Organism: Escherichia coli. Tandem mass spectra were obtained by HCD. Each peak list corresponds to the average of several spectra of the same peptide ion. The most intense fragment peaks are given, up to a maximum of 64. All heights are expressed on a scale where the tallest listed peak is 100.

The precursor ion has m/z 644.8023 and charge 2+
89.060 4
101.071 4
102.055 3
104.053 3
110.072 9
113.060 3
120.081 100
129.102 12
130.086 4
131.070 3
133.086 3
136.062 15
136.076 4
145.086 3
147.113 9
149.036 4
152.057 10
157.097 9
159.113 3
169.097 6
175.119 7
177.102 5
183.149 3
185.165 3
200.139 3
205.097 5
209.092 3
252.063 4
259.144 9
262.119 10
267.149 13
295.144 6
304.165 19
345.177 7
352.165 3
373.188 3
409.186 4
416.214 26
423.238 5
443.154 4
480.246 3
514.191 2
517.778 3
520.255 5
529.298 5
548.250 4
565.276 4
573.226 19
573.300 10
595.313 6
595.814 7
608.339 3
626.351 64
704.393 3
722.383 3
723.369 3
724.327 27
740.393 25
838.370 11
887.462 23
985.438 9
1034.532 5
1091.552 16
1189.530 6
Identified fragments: 102.06 (immonium E), 120.08 (immonium F), 129.10 (a2), 130.09 (y1-NH3), 147.11 (y1), 157.10 (b2), 177.10 (internal GF-CO), 205.10 (internal GF), 262.12 (internal FN), 267.15 (internal FF-CO), 295.14 (internal FF), 304.17 (b3), 345.18 (y3-H3PO4), 352.17 (internal GFF), 409.19 (internal FFN), 416.21 (y4-H3PO4), 443.15 (y3), 514.19 (y4), 529.30 (y5-H3PO4), 548.25 (b5-NH3), 565.28 (b5), 595.81 (parent-H3PO4(2+)), 626.35 (y6-H3PO4), 724.33 (y6), 740.39 (y7-H3PO4), 838.37 (y7), 887.46 (y8-H3PO4), 985.44 (y8), 1034.53 (y9-H3PO4), 1091.55 (y10-H3PO4), 1189.53 (y10)
Peptide: VGFFNPIAS[+79.9663]EK [confident]
Theoretical neutral mass: 1287.5901 Da; Bonds covered: 8 of 10; Protein's organism: Escherichia coli; Residues the ladder does not order: P6-I7, S9-E10